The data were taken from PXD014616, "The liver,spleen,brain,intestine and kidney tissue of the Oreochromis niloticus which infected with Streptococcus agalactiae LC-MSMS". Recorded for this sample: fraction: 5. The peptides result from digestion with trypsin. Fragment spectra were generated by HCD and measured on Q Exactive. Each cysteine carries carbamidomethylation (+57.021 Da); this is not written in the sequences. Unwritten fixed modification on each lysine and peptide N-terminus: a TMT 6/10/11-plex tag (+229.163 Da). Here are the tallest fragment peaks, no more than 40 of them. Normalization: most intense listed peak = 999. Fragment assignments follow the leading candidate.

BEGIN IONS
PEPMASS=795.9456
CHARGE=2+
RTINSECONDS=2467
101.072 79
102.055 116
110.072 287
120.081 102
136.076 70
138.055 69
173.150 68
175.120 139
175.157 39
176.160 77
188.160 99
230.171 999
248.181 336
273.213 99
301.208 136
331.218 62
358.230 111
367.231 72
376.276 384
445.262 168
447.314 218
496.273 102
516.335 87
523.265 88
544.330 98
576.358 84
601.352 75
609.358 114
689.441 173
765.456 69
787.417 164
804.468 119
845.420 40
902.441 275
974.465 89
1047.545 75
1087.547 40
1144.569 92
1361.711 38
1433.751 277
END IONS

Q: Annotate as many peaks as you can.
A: 376.276 y1; 447.314 y2; 576.358 y3; 689.441 y4; 804.468 y5; 1047.545 y8; 301.208 b1; 358.230 b2; 445.262 b3; 544.330 b4; 601.352 b5; 787.417 b7; 902.441 b8; 1144.569 b10; 273.213 a1; 516.335 a4; 102.055 E immonium; 230.171 whole tag

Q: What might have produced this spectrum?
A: AGSVGADDIEAK
How sure: 99%